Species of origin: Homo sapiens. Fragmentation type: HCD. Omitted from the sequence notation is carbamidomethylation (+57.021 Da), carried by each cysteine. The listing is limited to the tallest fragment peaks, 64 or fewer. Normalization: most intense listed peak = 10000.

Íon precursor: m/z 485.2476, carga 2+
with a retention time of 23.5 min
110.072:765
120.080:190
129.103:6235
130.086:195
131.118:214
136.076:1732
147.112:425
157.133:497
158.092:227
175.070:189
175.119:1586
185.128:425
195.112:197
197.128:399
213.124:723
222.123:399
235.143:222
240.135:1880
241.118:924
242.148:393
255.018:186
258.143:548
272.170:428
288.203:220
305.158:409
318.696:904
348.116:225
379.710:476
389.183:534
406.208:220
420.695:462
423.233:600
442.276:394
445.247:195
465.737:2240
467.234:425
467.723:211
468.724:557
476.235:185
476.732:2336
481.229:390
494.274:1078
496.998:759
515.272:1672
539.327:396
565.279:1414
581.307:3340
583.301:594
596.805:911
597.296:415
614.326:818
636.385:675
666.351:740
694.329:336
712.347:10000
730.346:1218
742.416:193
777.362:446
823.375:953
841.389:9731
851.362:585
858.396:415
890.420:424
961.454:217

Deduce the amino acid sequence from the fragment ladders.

Precursor: m/z 485.2476; charge: 2+; neutral mass: 968.481 Da.

Reading the y ions from the C-terminus, with water plus a proton (19.018) as the start:
y1 175.119: +156.101 = R
y3 423.233: +248.114 = maybe F + T; order not shown
y4 494.274: +71.041 = A
y5 581.307: +87.033 = S
y6 712.347: +131.040 = M
y7 841.389: +129.042 = E
Remainder from the last y ion to MH+: 128.10 = K

The b ladder begins at 1.007 (a proton) and is read from the N-terminus:
b2 258.143: +257.136 = maybe A + W, or E + K, or R + T; order not shown
b3 389.183: +131.040 = M

Partial sequence: KEMSA<248.114>R.

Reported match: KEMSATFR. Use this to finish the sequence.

TF accounts for the 248.114 gap (calc. 248.116).
Whole peptide: calculated 968.475 Da, measured 968.481.

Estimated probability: 0.99
Peak identities: 712.35 y6; 841.39 y7; 581.31 y5; 476.73 precursor-NH3++; 240.14 b2-H2O; 175.12 y1; 494.27 y4; 823.38 y7-H2O; 241.12 b2-NH3; 423.23 y3; 258.14 b2; 389.18 b3; 777.36 b7-H2O; 305.16 y2-NH3; 694.33 y6-H2O; 158.09 y1-NH3; 406.21 y3-NH3; 120.08 immonium F; 476.24 precursor-H2O++